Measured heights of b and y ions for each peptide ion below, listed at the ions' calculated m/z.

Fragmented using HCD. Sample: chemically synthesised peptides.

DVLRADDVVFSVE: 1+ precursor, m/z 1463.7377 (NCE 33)
(215.103 | 987) "b2";
(328.187 | 628) "b3";
(481.229 | 149) "y4";
(484.288 | 1452) "b4";
(555.325 | 965) "b5";
(670.352 | 6147) "b6";
(785.379 | 9999) "b7";
(884.447 | 774) "b8";
(983.516 | 362) "b9";
(1130.584 | 439) "b10";
(1136.558 | 337) "y10";
(1217.616 | 785) "b11";
(1249.642 | 232) "y11";
(1316.684 | 837) "b12";
(1348.711 | 2981) "y12"

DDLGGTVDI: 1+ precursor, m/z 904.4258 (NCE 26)
(247.129 | 1578) "y2";
(344.145 | 2077) "b3";
(346.197 | 1221) "y3";
(401.167 | 2284) "b4";
(447.245 | 938) "y4";
(458.188 | 2600) "b5";
(559.236 | 9999) "b6";
(561.288 | 1719) "y6";
(658.304 | 5488) "b7";
(674.372 | 1457) "y7";
(773.331 | 4277) "b8"

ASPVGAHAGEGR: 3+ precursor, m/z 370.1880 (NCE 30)
(159.076 | 3506) "b2";
(175.119 | 2595) "y1";
(232.140 | 2783) "y2";
(313.654 | 8671) "y6²⁺";
(349.172 | 1689) "y7²⁺";
(361.183 | 1420) "y3";
(377.683 | 9999) "y8²⁺";
(418.204 | 5654) "y4";
(427.217 | 9677) "y9²⁺";
(475.744 | 3149) "y10²⁺";
(489.242 | 9594) "y5";
(626.300 | 4040) "y6";
(697.338 | 557) "y7";
(754.359 | 7026) "y8";
(853.427 | 1429) "y9"

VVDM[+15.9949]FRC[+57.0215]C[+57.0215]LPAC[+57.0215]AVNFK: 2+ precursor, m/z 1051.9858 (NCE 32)
(147.113 | 3603) "y1";
(199.144 | 1025) "b2";
(294.181 | 6938) "y2";
(314.171 | 864) "b3";
(408.224 | 9999) "y3";
(507.293 | 2925) "y4";
(542.722 | 427) "b8²⁺";
(578.330 | 1717) "y5";
(599.264 | 555) "b9²⁺";
(647.791 | 473) "b10²⁺";
(683.309 | 747) "b11²⁺";
(738.360 | 1296) "y6";
(809.397 | 525) "y7";
(821.886 | 324) "y13²⁺";
(906.450 | 4340) "y8";
(1019.534 | 506) "y9";
(1084.437 | 864) "b8";
(1197.521 | 3842) "b9";
(1339.596 | 579) "y11";
(1365.611 | 738) "b11";
(1596.679 | 554) "b13";
(1695.747 | 330) "b14"

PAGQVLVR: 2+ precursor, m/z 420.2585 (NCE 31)
(169.097 | 3552) "b2";
(175.119 | 2593) "y1";
(226.119 | 1174) "b3";
(274.187 | 384) "y2";
(354.177 | 677) "b4";
(387.271 | 1187) "y3";
(453.246 | 245) "b5";
(486.340 | 2676) "y4";
(566.330 | 220) "b6";
(614.398 | 950) "y5";
(671.420 | 9950) "y6";
(742.457 | 9999) "y7"

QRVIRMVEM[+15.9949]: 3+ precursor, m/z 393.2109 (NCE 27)
(166.053 | 2780) "y1";
(285.167 | 147) "b2";
(295.096 | 104) "y2";
(327.214 | 1721) "b5²⁺";
(392.734 | 2427) "b6²⁺";
(442.268 | 5810) "b7²⁺";
(497.319 | 130) "b4";
(506.790 | 9999) "b8²⁺"

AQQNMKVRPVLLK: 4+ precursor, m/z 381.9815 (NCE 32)
(147.113 | 9999) "y1";
(187.144 | 371) "y3²⁺";
(200.103 | 1761) "b2";
(260.197 | 2605) "y2";
(361.907 | 242) "y9³⁺";
(363.255 | 955) "y6²⁺";
(373.281 | 804) "y3";
(399.922 | 494) "y10³⁺";
(412.789 | 2966) "y7²⁺";
(476.837 | 3296) "y8²⁺";
(542.357 | 1821) "y9²⁺";
(569.402 | 1047) "y5";
(576.819 | 510) "b10²⁺";
(599.379 | 2015) "y10²⁺";
(663.408 | 195) "y11²⁺";
(725.503 | 487) "y6";
(824.572 | 1411) "y7";
(952.667 | 566) "y8"

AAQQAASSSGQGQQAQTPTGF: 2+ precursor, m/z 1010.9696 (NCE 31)
(143.081 | 293) "b2";
(166.086 | 401) "y1";
(223.108 | 316) "y2";
(271.140 | 777) "b3";
(324.155 | 1105) "y3";
(399.199 | 797) "b4";
(421.208 | 9999) "y4";
(470.236 | 1391) "b5";
(522.256 | 3535) "y5";
(541.273 | 1021) "b6";
(628.305 | 684) "b7";
(650.314 | 398) "y6";
(715.337 | 145) "b8";
(721.352 | 300) "y7";
(802.369 | 133) "b9";
(849.410 | 126) "y8";
(859.390 | 112) "b10";
(987.449 | 397) "b11";
(1034.490 | 100) "y10";
(1044.470 | 254) "b12";
(1172.529 | 410) "b13";
(1219.570 | 104) "y12";
(1300.588 | 227) "b14";
(1371.625 | 313) "b15";
(1499.683 | 84) "b16"

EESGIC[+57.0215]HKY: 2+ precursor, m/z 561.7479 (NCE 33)
(182.081 | 1714) "y1";
(259.092 | 3361) "b2";
(304.136 | 286) "y4²⁺";
(310.176 | 5087) "y2";
(346.124 | 315) "b3";
(360.679 | 1105) "y5²⁺";
(389.189 | 2605) "y6²⁺";
(403.146 | 437) "b4";
(432.705 | 7636) "y7²⁺";
(447.235 | 4802) "y3";
(471.211 | 2102) "b8²⁺";
(497.227 | 1300) "y8²⁺";
(607.266 | 9193) "y4";
(720.350 | 1824) "y5";
(777.371 | 4416) "y6";
(813.320 | 450) "b7";
(864.403 | 9999) "y7";
(941.415 | 793) "b8";
(993.446 | 664) "y8"

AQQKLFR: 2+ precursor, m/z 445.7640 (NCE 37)
(175.119 | 7929) "y1";
(200.103 | 4995) "b2";
(282.187 | 503) "y4²⁺";
(322.187 | 7455) "y2";
(328.162 | 441) "b3";
(346.216 | 82) "y5²⁺";
(410.245 | 154) "y6²⁺";
(435.271 | 9999) "y3";
(563.366 | 9364) "y4";
(569.341 | 203) "b5";
(691.425 | 9765) "y5";
(819.484 | 369) "y6"

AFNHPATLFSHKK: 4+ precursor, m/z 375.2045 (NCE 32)
(147.113 | 1918) "y1";
(206.637 | 390) "y3²⁺";
(219.113 | 593) "b2";
(250.153 | 1107) "y4²⁺";
(275.208 | 4389) "y2";
(323.687 | 1734) "y5²⁺";
(380.229 | 328) "y6²⁺";
(412.267 | 3510) "y3";
(430.753 | 359) "y7²⁺";
(499.299 | 8031) "y4";
(500.256 | 2074) "b9²⁺";
(514.798 | 2583) "y9²⁺";
(567.267 | 1269) "b5";
(646.367 | 9999) "y5";
(759.451 | 1741) "y6";
(860.499 | 2683) "y7";
(931.536 | 2296) "y8";
(1028.589 | 1725) "y9"

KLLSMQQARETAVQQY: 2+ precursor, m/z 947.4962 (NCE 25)
(182.081 | 430) "y1";
(242.186 | 348) "b2";
(310.140 | 1814) "y2";
(355.270 | 991) "b3";
(438.198 | 2505) "y3";
(442.302 | 465) "b4";
(537.267 | 396) "y4";
(573.343 | 591) "b5";
(608.304 | 562) "y5";
(679.366 | 1291) "b12²⁺";
(701.401 | 411) "b6";
(728.901 | 2358) "b13²⁺";
(792.930 | 7031) "b14²⁺";
(829.460 | 713) "b7";
(838.394 | 352) "y7";
(856.959 | 9999) "b15²⁺";
(900.497 | 340) "b8";
(994.495 | 856) "y8";
(1065.532 | 633) "y9";
(1193.591 | 487) "y10";
(1286.688 | 542) "b11";
(1321.650 | 375) "y11";
(1357.726 | 998) "b12";
(1456.794 | 1957) "b13"